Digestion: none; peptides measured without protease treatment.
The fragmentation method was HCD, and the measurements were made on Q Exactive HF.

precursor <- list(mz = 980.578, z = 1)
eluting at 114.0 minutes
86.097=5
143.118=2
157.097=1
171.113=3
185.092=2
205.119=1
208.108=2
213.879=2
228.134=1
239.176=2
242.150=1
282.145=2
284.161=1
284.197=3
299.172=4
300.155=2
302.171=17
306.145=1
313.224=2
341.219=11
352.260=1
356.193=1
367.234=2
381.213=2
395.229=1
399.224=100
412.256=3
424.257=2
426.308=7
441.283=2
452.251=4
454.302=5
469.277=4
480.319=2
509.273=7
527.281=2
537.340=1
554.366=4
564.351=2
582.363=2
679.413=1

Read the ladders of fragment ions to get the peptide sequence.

Neutral precursor mass: 979.571 Da, from m/z 980.578 at charge 1+.

y-ion ladder, read starting at the C-terminus, from H2O plus a proton (19.018):
y2 205.119: +186.101 = a gap that may be S + V (this step gives no order)
y3 302.171: +97.052 = P
y4 399.224: +97.053 = P
y5 527.281: +128.057 = Q
Difference between MH+ and the last y ion: 453.30 = a gap, not read here

The b series is read from the N-terminus and starts from a proton (1.007):
b2 171.113: +170.106 = a gap that may be A + V, or G + L/I (this step gives no order)
b3 284.197: +113.084 = L/I
b4 341.219: +57.022 = G
b5 454.302: +113.083 = L/I
b6 582.363: +128.061 = Q
b7 679.413: +97.050 = P
How far from the last b ion to MH+ minus water? 283.15 = a gap, not read here

Partial sequence: <170.106>LGLQPP<186.101>. Each L may be isoleucine.

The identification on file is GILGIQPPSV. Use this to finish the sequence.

The gap of 170.106 is GI, calculated 170.106.
The gap of 186.101 is SV, calculated 186.100.
The whole peptide comes to 979.570 Da, against 979.571 measured.

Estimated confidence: 99%
Explained peaks: 205.119 y(2) | 302.171 y(3) | 399.224 y(4) | 527.281 y(5) | 171.113 b(2) | 284.197 b(3) | 341.219 b(4) | 454.302 b(5) | 582.363 b(6) | 679.413 b(7) | 284.161 y(3)-H2O | 381.213 y(4)-H2O | 509.273 y(5)-H2O | 564.351 b(6)-H2O | 143.118 a(2) | 313.224 a(4) | 426.308 a(5) | 554.366 a(6) | 157.097 int PS-CO | 185.092 int PS | 242.150 int IQ | 282.145 int PPS | 299.172 int GIQ | 412.256 int LGIQ | 86.097 Imm-L/I